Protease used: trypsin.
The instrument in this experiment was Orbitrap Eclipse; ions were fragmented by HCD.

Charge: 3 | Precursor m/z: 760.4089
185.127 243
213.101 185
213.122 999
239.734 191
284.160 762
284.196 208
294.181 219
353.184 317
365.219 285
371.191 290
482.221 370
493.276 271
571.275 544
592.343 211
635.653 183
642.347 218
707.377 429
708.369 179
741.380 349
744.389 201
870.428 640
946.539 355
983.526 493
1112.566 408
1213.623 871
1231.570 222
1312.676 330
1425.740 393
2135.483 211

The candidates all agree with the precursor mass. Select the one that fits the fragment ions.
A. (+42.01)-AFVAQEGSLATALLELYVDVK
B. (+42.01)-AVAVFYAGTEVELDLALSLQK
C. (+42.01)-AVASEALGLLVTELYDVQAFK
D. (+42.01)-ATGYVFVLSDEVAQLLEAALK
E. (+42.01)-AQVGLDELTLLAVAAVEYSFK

C
Counting the matched b and y ions gives 0 for A, 2 for B, 16 for C, 0 for D and 1 for E.

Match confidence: very high, 99%
Annotated peaks: 185.127: a2, 213.122: b2, 284.160: b3, 284.196: LGL internal, 294.181: y2, 353.184: b4-H2O, 365.219: y3, 371.191: b4, 482.221: b5-H2O, 493.276: y4, 571.275: b6, 592.343: y5, 707.377: y6, 741.380: b8, 870.428: y7, 983.526: y8, 1112.566: y9, 1213.623: y10, 1312.676: y11, 1425.740: y12